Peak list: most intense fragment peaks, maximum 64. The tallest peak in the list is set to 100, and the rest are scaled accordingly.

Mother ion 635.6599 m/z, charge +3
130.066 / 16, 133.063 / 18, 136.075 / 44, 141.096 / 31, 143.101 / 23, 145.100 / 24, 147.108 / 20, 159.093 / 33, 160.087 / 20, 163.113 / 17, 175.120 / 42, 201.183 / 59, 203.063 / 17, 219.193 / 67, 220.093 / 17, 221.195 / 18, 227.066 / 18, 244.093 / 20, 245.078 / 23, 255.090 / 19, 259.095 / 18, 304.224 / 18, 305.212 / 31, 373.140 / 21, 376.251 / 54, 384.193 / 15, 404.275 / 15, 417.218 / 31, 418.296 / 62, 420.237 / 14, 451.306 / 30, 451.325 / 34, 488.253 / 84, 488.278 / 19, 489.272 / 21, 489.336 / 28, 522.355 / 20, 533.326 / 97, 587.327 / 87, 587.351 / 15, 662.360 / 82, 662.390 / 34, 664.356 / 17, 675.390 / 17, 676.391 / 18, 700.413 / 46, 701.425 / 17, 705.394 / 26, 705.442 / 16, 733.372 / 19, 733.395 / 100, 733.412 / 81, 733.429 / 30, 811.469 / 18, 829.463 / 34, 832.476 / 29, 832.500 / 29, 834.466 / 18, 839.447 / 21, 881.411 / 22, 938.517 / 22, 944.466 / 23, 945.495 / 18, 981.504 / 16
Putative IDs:
1. [iTRAQ8plex]-LDEAVQDEIVANQR selected as M+1	medium
2. [iTRAQ8plex]-LDEAVQ[Deamidated]DEIVANQR	very low
The extra dalton could be deamidation or an isotope peak.
Protein match: UDP-glucose:glycoprotein glucosyltransferase (Ahy_A10g050686, A0A445BA60); Precursor neutral mass: 1903.958 Da (M+1 peak)
Peak identities (first sequence):
y1	175.12
y3	417.22
y4	488.25
y5	587.33
y6	700.41
y7	829.46
y8	944.47
b1	418.30
b2	533.33
b3	662.36
b4	733.40
b5	832.48
tag ion	305.21

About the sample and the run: This sample is of Arachis hypogaea origin. Recorded for this sample: run type: fraction series; material: shell; extract: high-pH reversed-phase peptide fraction; itraq channels: mixed treatment conditions. The enzyme used for digestion was trypsin. Mass spectrometer used: TripleTOF 5600.